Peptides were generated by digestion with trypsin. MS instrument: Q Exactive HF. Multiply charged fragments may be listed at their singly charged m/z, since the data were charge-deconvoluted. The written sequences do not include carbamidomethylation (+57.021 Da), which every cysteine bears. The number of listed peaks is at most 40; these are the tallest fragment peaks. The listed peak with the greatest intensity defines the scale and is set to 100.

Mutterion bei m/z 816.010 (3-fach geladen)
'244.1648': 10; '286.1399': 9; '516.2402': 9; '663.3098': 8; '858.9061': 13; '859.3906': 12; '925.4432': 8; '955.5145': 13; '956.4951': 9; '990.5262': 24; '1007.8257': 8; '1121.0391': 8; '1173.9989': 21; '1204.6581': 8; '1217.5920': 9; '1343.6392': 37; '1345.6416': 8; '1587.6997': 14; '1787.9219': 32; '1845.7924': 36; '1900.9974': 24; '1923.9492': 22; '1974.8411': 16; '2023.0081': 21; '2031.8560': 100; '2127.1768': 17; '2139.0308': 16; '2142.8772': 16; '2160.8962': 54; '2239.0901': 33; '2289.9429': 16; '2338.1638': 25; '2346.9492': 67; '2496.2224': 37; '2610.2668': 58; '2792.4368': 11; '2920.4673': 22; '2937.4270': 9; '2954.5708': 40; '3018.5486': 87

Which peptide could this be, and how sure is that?
VGEEGEEEEDFRDYVFPEDR
How sure: strong, 90%
Other possibilities: none

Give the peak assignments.
  516.2402 y4
  663.3098 y5
  925.4432 y7
  1343.6392 y10
  1587.6997 y12
  1845.7924 y14
  1974.8411 y15
  2031.8560 y16
  2160.8962 y17
  2289.9429 y18
  2346.9492 y19
  286.1399 b3
  2142.8772 y17-H2O